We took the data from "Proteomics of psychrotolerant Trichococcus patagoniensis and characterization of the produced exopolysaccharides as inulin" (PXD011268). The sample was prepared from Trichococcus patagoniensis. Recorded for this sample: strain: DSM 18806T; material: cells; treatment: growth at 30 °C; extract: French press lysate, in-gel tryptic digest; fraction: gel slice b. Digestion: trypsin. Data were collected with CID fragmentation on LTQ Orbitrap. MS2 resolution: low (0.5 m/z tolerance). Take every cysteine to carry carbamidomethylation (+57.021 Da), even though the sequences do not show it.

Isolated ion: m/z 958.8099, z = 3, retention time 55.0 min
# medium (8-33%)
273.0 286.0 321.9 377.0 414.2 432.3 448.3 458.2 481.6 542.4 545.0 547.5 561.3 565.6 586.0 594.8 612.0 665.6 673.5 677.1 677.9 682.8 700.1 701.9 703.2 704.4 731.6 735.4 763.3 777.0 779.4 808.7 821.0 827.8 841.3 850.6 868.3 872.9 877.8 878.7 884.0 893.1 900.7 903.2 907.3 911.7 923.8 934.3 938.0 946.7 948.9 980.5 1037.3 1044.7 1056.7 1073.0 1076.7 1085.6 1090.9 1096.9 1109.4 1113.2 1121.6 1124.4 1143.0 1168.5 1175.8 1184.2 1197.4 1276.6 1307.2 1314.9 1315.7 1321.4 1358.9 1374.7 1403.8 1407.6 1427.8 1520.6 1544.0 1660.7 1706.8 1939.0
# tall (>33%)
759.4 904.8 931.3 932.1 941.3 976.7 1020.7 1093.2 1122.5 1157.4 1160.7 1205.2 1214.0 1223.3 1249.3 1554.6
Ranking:
#1 NLHLNIPIM[Oxidation]SASMDTVTDAAMAIAMAR: 0.70
#2 NLHLNIPIMSASM[Oxidation]DTVTDAAMAIAMAR: 0.30
Protein match: Inosine-5'-monophosphate dehydrogenase (guaB, A0A2T5IIF9) | Residues: 41-67 | Taxon: Trichococcus patagoniensis
Ion assignments (best match):
377.0  y(3)
448.3  y(4)
458.2  b(8)^2
561.3  y(5)
763.3  y(7)
827.8  y(16)^2 or b(15)^2
907.3  y(18)^2
976.7  b(18)-H2O^2
980.5  y(19)^2
1020.7  y(10) or b(19)^2
1037.3  y(20)^2
1056.7  b(20)^2
1076.7  y(21)-H2O^2
1085.6  y(21)^2
1113.2  b(21)-H2O^2
1121.6  y(11)
1122.5  b(21)^2
1157.4  b(22)^2
1205.2  b(23)-H2O^2
1214.0  b(23)^2
1321.4  y(13)